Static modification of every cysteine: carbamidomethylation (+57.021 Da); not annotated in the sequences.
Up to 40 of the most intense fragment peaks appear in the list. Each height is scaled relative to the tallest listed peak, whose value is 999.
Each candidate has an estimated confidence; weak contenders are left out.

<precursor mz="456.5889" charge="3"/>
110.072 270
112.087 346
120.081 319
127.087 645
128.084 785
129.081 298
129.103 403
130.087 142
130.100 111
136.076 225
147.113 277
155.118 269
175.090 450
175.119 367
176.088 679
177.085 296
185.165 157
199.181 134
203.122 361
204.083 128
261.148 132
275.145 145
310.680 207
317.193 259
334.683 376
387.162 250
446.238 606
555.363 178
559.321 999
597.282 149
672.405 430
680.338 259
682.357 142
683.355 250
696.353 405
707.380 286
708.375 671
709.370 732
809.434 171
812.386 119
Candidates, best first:
1) HKAEMVILEAAR (confidence 98%)
Molecular formula: C59H102N18O17S
Theoretical neutral mass: 1366.7391 Da
Precursor error: +4.2 ppm
Matched intensity: 30%
Cleavages seen: 6 of 11
Stretches of unproven order: H1-M5
Interpreted peaks: 110.072 imm. H, 112.087 imm. R-NH3, 175.119 y1, 317.193 y3, 446.238 y4, 559.321 y5, 597.282 b5, 672.405 y6, 696.353 b6, 809.434 b7

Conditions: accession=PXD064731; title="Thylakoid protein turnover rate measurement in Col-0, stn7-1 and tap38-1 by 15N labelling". Sample source (organism): Arabidopsis thaliana. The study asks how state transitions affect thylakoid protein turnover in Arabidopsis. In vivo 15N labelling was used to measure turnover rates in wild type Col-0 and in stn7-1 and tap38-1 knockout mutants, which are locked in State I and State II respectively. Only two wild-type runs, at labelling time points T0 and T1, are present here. The sample: strain: Col-0; genotype: wild type; treatment: 15N metabolic labelling. The proteins underwent trypsin digestion. These are HCD spectra acquired on Orbitrap Exploris 240.